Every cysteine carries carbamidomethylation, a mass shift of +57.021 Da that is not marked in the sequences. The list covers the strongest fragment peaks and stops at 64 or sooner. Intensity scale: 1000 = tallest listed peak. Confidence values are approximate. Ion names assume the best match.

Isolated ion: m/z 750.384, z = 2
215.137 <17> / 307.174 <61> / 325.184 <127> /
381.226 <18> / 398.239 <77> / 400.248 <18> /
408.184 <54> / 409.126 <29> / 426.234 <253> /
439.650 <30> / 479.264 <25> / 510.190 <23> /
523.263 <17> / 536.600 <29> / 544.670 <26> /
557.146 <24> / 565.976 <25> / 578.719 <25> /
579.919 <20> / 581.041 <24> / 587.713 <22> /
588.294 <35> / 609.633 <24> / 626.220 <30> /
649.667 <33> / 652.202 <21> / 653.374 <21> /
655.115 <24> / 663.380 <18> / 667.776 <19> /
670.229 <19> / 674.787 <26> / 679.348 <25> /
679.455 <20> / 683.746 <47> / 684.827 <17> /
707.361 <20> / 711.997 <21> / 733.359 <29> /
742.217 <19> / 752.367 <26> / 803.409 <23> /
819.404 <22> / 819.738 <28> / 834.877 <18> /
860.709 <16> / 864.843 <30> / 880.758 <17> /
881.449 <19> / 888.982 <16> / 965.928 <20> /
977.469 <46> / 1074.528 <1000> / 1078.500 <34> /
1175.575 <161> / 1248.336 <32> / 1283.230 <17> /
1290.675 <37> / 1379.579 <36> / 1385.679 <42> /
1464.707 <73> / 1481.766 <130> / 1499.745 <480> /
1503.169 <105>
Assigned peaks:
* 977.469 = y9
* 1074.528 = y10
* 1175.575 = y11
* 588.294 = y11++
* 1385.679 = y13
* 325.184 = b3
* 426.234 = b4
* 881.449 = b9
* 307.174 = b3-H2O
* 398.239 = a4
* 1499.745 = parent
Candidate: NPLTPGVDSSPYPR
Conf.: fairly confident
Elemental formula: C66H102N18O22 | Matched intensity: 60% | Bonds covered: 5 of 13 | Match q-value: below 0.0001 | Protein's organism: Flavobacterium johnsoniae | Order not fixed by the main ion series: P2-L3, G6-S9, S10-R14

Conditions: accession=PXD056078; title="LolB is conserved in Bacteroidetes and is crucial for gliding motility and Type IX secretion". The sample under study is from Flavobacterium johnsoniae. Digestion of the proteins employed trypsin. Instrument | timsTOF Pro.